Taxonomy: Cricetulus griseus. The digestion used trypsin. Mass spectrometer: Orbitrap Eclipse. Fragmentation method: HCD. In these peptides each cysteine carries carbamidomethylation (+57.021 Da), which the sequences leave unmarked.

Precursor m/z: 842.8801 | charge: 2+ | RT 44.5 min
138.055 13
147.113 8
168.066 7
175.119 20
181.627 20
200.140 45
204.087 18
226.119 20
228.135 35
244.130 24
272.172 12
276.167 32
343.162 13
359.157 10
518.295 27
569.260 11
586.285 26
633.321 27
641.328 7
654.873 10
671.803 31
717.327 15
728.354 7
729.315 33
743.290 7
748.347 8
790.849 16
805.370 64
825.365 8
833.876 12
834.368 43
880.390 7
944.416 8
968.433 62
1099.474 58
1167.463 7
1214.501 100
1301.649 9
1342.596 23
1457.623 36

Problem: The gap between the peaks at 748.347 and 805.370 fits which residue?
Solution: The observed gap, 57.023, agrees with the residue mass of glycine (G), 57.021.

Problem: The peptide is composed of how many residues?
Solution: The peptide is 14 residues long.

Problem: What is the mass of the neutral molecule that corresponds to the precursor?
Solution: Result 1683.746 Da; calc: (m/z − 1.00728) × 2.

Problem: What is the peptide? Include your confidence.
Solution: NLDKDMYGDDLETR (prob. 99%)

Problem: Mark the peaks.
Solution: 175.119 -> y1, 200.140 -> a2, 228.135 -> b2, 244.130 -> internal DK, 276.167 -> y2, 343.162 -> b3, 359.157 -> internal DKD, 518.295 -> y4, 569.260 -> b5-NH3, 586.285 -> b5, 633.321 -> y5, 671.803 -> y11^2, 717.327 -> b6, 729.315 -> y12^2, 748.347 -> y6, 805.370 -> y7, 833.876 -> precursor-H2O^2, 834.368 -> precursor-NH3^2, 880.390 -> b7, 968.433 -> y8, 1099.474 -> y9, 1167.463 -> b10, 1214.501 -> y10, 1342.596 -> y11, 1457.623 -> y12

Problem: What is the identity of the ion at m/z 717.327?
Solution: The identity of the m/z 717.327 peak is b6: the first 6 residues (NLDKDM), charge 1+.

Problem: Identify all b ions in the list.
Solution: b2, b3, b5, b6, b7 and b10.

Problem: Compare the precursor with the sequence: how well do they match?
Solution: Since the calculated m/z is 842.8778, the error works out to +2.7 ppm.

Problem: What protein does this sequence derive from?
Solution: SNW domain-containing protein 1 (Snw1, G3H633), residues 453 to 466.